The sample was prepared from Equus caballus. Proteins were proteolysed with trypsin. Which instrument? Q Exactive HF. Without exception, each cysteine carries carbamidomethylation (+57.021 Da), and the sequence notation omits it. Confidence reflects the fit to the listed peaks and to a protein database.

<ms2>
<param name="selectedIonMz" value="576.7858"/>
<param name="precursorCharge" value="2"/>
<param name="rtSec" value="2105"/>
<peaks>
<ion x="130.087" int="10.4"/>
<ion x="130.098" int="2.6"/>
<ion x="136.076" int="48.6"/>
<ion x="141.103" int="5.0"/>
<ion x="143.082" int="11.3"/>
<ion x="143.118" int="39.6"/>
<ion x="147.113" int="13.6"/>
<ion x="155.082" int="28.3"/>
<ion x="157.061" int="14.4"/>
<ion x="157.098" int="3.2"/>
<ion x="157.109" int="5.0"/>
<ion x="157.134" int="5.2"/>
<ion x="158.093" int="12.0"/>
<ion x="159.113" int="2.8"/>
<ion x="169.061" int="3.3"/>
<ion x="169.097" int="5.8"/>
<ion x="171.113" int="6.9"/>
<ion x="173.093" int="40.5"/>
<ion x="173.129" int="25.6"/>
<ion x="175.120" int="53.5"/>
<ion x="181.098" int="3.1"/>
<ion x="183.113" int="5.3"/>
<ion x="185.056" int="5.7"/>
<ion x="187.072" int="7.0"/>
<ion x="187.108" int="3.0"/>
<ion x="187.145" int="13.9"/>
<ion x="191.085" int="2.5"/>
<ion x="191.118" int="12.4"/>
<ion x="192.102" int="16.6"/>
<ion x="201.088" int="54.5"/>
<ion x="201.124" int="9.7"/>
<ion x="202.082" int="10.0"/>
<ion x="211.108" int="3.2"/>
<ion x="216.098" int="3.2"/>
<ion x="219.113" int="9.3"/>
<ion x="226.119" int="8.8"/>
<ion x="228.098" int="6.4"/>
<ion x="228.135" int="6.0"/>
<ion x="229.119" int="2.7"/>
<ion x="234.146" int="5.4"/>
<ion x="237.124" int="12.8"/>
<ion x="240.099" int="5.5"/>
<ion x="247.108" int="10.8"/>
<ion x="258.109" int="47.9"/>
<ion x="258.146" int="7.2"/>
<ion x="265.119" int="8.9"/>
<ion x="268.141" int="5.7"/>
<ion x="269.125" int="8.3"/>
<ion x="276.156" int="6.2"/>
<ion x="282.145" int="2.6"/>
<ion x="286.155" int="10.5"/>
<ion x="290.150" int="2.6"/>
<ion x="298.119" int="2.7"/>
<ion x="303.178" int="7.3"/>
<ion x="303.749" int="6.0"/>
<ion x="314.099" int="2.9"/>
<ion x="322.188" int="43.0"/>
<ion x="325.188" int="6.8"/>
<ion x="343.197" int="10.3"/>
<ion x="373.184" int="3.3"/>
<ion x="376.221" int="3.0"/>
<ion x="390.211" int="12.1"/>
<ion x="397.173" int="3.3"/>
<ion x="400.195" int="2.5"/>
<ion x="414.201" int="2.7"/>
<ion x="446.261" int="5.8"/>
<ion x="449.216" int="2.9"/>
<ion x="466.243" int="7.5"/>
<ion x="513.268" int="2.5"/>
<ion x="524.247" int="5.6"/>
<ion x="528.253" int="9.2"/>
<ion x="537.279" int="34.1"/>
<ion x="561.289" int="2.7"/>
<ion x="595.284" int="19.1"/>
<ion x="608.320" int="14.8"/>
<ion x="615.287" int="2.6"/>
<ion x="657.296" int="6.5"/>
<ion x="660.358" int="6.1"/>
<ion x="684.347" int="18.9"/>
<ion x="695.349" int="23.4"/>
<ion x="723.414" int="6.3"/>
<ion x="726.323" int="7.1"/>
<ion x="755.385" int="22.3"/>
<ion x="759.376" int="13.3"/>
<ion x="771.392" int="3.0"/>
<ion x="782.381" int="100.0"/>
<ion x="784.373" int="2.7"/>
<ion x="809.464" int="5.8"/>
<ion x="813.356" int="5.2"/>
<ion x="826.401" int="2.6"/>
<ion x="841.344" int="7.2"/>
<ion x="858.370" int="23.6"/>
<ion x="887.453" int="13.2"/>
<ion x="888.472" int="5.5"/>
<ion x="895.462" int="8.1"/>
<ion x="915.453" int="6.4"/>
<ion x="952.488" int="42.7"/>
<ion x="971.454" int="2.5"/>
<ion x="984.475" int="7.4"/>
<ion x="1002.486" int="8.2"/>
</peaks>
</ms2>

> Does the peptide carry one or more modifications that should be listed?
No.

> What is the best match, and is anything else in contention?
AEGISSAFSQR, 99%

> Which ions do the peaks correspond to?
782.38 y(7), 201.09 b(2), 175.12 y(1), 258.11 b(3), 952.49 y(9), 173.09 a(2), 537.28 y(4), 695.35 y(6), 608.32 y(5), 390.21 y(3), 158.09 y(1)-NH3, 286.16 y(2)-NH3, 895.46 y(8), 303.18 y(2), 258.15 int(GIS), 240.10 b(3)-H2O, 157.11 y(1)-H2O, 373.18 y(3)-NH3
Looks chimeric with: SLERPSSSASMASDFR, charge 3, m/z 576.61; its peaks: 201.12 b(2), 322.19 y(2), 524.25 y(4), 595.28 y(5), 726.32 y(6), 813.36 y(7), 915.45 b(9), 1002.49 b(10)